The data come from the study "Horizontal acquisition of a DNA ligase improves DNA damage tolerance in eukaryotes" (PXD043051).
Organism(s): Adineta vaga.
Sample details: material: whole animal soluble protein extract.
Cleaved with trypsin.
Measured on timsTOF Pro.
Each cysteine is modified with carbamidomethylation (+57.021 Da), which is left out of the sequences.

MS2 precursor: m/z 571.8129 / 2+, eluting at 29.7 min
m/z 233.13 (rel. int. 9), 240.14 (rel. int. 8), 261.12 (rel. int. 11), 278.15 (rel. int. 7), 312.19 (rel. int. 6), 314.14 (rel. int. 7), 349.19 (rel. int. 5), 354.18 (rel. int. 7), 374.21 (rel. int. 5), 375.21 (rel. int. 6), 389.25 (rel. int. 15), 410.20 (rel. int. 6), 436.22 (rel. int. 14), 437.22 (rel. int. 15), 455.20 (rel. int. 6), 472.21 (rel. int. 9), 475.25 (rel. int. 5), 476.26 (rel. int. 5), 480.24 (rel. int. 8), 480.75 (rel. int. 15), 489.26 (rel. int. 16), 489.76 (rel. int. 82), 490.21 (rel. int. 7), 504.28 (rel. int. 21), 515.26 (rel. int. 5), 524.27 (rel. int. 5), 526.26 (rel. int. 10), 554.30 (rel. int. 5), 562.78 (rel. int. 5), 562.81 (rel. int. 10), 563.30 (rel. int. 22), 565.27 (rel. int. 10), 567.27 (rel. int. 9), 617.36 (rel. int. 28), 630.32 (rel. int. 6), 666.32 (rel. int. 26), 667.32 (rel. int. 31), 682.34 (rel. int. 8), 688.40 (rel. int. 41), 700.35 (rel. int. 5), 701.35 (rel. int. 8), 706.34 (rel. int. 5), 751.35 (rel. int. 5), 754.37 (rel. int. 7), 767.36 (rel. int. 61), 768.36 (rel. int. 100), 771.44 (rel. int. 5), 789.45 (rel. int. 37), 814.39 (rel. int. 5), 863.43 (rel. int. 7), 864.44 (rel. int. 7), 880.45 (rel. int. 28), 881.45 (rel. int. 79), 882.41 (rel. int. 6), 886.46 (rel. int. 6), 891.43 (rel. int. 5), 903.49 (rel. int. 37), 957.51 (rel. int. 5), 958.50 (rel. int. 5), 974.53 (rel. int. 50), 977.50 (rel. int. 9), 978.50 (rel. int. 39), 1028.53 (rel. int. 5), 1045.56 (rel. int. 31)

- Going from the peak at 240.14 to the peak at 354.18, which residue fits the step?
  The interval measures 114.04 and matches asparagine (N), residue mass 114.04.

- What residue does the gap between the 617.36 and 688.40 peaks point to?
  Observed 71.04, residue mass 71.04, matched to alanine (A).

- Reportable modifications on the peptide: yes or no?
  No, there is none to report.

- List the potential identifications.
  PAANTAIDITR
Posterior probability: 0.99

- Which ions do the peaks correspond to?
  240.14 (b3) | 354.18 (b4) | 389.25 (y3) | 504.28 (y4) | 526.26 (b6) | 562.81 (prec-H2O++) | 563.30 (prec-NH3++) | 617.36 (y5) | 688.40 (y6) | 754.37 (b8) | 771.44 (y7-H2O) | 789.45 (y7) | 886.46 (y8-NH3) | 903.49 (y8) | 957.51 (y9-NH3) | 974.53 (y9) | 1028.53 (y10-NH3) | 1045.56 (y10)

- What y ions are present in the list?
  y3, y4, y5, y6, y7, y8, y9 and y10.